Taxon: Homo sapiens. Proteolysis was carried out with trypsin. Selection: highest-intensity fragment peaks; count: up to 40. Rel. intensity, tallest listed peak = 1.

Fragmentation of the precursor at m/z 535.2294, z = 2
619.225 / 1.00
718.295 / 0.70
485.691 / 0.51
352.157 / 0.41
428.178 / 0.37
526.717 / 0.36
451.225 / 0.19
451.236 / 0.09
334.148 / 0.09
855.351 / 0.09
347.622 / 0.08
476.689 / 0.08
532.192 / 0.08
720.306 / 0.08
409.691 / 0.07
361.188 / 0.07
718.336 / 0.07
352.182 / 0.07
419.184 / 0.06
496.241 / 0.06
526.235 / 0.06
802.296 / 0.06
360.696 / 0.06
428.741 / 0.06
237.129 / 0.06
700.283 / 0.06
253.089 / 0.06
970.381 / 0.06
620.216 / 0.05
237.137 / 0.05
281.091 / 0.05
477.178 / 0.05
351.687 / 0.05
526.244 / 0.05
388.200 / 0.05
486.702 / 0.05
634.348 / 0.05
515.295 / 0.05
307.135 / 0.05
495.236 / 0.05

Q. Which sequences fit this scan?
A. VDHVSNY(ph)R
Reliability: 0.99

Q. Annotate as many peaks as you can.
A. internal-HV = 237.14, b3-H2O = 334.15, b3 = 352.16, y6 2+ = 428.18, b4 = 451.23, y7-H2O 2+ = 476.69, y7-NH3 2+ = 477.18, y7 2+ = 485.69, p-NH3 2+ = 526.72, y3 = 532.19, y4 = 619.23, y5-H2O = 700.28, y5 = 718.30, y6 = 855.35, y7 = 970.38

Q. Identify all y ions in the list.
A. y3, y4, y5, y6 and y7.

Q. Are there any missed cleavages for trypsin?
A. The peptide contains none.